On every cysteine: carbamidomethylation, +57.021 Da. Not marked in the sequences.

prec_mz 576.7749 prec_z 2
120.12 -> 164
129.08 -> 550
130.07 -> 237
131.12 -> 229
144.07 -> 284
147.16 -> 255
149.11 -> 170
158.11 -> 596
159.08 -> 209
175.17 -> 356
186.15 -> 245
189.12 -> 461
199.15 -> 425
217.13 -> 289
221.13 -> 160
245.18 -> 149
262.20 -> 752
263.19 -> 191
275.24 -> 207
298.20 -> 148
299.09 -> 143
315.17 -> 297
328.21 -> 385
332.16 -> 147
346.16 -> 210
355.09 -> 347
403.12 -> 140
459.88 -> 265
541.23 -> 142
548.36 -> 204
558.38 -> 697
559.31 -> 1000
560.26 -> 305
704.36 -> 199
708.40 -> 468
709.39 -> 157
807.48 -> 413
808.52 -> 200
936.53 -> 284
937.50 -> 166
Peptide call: DTEVCSWKK
Certainty: 0.99
Calculated mass: 1151.5281 Da
Matched intensity: 43%
Bond coverage: 6 of 8
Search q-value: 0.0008
Stretches of unproven order: D1-T2, S6-W7
Assignments: 129.08 is y1-H2O, 147.16 is y1, 189.12 is a2, 199.15 is b2-H2O, 217.13 is b2, 275.24 is y2, 328.21 is b3-H2O, 346.16 is b3, 355.09 is y5^2, 459.88 is y7-H2O^2, 548.36 is y4, 708.40 is y5, 709.39 is y5 isotope, 807.48 is y6, 808.52 is y6 isotope, 936.53 is y7, 937.50 is y7 isotope

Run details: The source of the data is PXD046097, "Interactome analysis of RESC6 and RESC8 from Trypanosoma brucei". Taxon: Trypanosoma brucei. The study asks how the organizer protein RESC14 shapes protein interactions within the RNA editing substrate binding complex in Trypanosoma brucei mitochondria. RESC6 and RESC8 were TurboID-tagged in a RESC14 RNAi background, biotinylated mitochondrial proteins were pulled down with streptavidin, and the parental 29-13 cells served as the negative control. Sample conditions: strain: procyclic form 29-13; material: mitochondrial extract; extract: streptavidin pulldown of biotinylated proteins; genotype: RESC8-TurboID, RESC14 RNAi. For digestion, trypsin was used. Note that the data were acquired on Orbitrap Fusion Lumos with HCD fragmentation. Low-resolution MS/MS; allow 0.5 m/z on fragment masses.